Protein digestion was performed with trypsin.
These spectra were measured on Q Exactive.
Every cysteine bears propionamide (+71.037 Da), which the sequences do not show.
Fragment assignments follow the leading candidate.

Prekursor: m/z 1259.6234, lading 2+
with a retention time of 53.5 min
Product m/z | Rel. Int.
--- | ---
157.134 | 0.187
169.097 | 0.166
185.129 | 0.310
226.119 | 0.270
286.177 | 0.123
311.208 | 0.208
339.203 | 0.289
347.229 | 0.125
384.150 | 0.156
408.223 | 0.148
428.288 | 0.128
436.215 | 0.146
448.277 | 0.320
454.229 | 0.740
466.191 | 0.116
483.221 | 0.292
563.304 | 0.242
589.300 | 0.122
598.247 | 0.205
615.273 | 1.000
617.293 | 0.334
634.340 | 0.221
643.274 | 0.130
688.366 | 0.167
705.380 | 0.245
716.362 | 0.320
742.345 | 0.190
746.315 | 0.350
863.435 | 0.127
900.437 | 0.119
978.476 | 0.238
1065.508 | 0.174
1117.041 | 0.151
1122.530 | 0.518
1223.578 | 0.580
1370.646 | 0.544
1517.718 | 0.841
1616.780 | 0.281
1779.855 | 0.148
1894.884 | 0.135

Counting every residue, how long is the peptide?
It contains 25 residues.

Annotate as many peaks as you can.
[(347.23, "y3+ +SLK"), (448.28, "y4+ +T"), (563.30, "y5+ +D"), (634.34, "y6+ +A"), (705.38, "y7+ +A"), (978.48, "y10+ +GSE"), (1065.51, "y11+ +S"), (1122.53, "y12+ +G"), (1223.58, "y13+ +T"), (1370.65, "y14+ +F"), (1517.72, "y15+ +F"), (1616.78, "y16+ +V"), (1779.86, "y17+ +Y"), (1894.88, "y18+ +D"), (1117.04, "y22++"), (185.13, "b2+ +AL"), (286.18, "b3+ +T"), (157.13, "a2+"), (169.10, "int(PA)"), (226.12, "int(PAG)"), (339.20, "int(PAGL)"), (454.23, "int(PAGLD)"), (617.29, "int(PAGLDY)")]

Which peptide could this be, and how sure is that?
ALTPAGLDYVFFTGSGSEAADTSLK
Confidence: very strong, 99%
Other possibilities: nothing close

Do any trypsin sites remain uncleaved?
None present.